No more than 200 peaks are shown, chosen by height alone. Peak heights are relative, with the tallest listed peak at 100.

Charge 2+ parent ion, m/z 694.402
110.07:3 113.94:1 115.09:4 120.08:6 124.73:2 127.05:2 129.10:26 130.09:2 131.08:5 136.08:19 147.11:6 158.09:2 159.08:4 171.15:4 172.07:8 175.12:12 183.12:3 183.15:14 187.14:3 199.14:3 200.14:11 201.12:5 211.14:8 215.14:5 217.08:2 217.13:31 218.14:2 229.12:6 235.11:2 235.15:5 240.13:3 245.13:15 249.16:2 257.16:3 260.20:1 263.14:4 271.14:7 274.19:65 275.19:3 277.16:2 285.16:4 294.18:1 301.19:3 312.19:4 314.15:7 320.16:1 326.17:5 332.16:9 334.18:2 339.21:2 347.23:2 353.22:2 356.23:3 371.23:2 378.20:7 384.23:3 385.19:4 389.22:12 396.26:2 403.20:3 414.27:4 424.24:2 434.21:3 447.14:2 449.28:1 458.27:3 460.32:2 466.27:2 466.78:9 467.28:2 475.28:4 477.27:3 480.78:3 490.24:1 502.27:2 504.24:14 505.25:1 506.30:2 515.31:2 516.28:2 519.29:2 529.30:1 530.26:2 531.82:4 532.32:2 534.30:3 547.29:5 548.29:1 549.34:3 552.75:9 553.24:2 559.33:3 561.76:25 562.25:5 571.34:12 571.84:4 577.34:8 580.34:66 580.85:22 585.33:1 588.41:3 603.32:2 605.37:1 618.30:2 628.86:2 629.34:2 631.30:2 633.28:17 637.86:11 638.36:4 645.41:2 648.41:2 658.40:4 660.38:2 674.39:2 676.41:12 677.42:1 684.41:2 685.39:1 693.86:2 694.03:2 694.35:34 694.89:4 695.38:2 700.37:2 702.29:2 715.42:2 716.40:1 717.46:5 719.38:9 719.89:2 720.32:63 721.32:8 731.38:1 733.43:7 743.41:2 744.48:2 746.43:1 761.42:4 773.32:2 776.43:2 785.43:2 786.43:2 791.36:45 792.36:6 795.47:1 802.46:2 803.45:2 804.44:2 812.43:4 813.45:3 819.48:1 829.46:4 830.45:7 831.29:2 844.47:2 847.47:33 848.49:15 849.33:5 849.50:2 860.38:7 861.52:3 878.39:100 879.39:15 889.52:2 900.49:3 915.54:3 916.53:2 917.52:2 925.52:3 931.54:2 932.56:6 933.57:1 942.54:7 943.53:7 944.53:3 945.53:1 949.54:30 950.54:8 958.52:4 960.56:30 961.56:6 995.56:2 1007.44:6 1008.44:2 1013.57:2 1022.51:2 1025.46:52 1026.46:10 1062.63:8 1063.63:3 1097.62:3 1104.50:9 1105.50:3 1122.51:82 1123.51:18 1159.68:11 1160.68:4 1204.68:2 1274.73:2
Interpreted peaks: 129.10 = y1-H2O, 130.09 = y1-NH3, 147.11 = y1, 201.12 = a2, 229.12 = b2, 260.20 = y2, 326.17 = b3, 347.23 = y3, 460.32 = y4, 466.27 = y8-H2O^2, 475.28 = y8^2, 531.82 = y9^2, 571.34 = y10-H2O^2, 571.84 = y10-H2O^2 iso1, 580.34 = y10^2, 580.85 = y10^2 iso1, 588.41 = y5, 628.86 = y11-H2O^2, 629.34 = y11-NH3^2, 637.86 = y11^2, 638.36 = y11^2 iso1, 685.39 = precursor-H2O^2, 848.49 = y7, 931.54 = y8-H2O, 949.54 = y8, 950.54 = y8 iso1, 1062.63 = y9, 1063.63 = y9 iso1, 1159.68 = y10, 1160.68 = y10 iso1
Leading candidate: IDPLTMEKLSLK (prob. 0.50); alternatively IDPLTMEKLSIK (prob. 0.50)
I/L variants: identical fragment masses.
Probable co-eluting peptide: AKTLYVGNLPFSASEDDVR, charge 3, m/z 694.69; its peaks: 175.12 = y1, 200.14 = b2, 274.19 = y2, 301.19 = b3, 389.22 = y3, 414.27 = b4, 504.24 = y4, 577.34 = b5, 676.41 = b6, 720.32 = y6, 733.43 = b7, 791.36 = y7, 847.47 = b8, 878.39 = y8, 960.56 = b9, 1025.46 = y9, 1122.51 = y10, 1204.68 = b11

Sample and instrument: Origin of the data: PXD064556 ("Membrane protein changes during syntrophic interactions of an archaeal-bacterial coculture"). Organisms in this study: Nitratidesulfovibrio vulgaris str. Hildenborough and Methanococcus maripaludis S2. Cleavage enzyme: trypsin. Spectra were recorded on Orbitrap Exploris 480 using HCD fragmentation.